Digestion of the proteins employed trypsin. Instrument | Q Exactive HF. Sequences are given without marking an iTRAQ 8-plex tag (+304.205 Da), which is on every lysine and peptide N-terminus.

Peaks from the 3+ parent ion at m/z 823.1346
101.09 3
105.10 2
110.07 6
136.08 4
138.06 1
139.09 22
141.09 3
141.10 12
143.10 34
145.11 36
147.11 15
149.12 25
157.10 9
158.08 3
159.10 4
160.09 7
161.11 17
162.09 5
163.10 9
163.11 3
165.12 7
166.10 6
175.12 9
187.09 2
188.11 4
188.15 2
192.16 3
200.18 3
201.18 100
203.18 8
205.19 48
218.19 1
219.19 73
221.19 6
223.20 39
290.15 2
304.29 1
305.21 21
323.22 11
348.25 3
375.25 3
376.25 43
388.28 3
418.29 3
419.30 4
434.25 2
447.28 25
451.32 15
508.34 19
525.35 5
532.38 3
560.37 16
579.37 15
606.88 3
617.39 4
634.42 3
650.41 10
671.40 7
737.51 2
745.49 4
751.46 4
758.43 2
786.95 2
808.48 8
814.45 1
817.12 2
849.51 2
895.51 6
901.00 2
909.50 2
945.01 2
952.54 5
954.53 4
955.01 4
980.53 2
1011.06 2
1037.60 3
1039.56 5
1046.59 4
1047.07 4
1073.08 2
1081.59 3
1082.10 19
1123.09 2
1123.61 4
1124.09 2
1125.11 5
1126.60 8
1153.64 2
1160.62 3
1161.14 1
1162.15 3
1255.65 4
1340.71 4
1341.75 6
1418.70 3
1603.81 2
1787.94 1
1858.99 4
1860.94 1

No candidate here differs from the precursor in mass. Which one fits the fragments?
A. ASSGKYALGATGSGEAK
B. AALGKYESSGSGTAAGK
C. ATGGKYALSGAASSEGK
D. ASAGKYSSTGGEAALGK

B fits best. Number of matched b and y ions: 5 for A, 27 for B, 5 for C and 5 for D.

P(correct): 99%
Assigned peaks:
451.32 y1
508.34 y2
579.37 y3
650.41 y4
751.46 y5
808.48 y6
895.51 y7
952.54 y8
1039.56 y9
1126.60 y10
1255.65 y11
1418.70 y12
954.53 y14 2+
1011.06 y15 2+
1046.59 y16 2+
376.25 b1
447.28 b2
560.37 b3
617.39 b4
525.35 b5 2+
606.88 b6 2+
671.40 b7 2+
758.43 b9 2+
786.95 b10 2+
909.50 b13 2+
945.01 b14 2+
980.53 b15 2+
348.25 a1
419.30 a2
532.38 a3
817.12 p-H2O 3+
136.08 imm Y
305.21 cleaved tag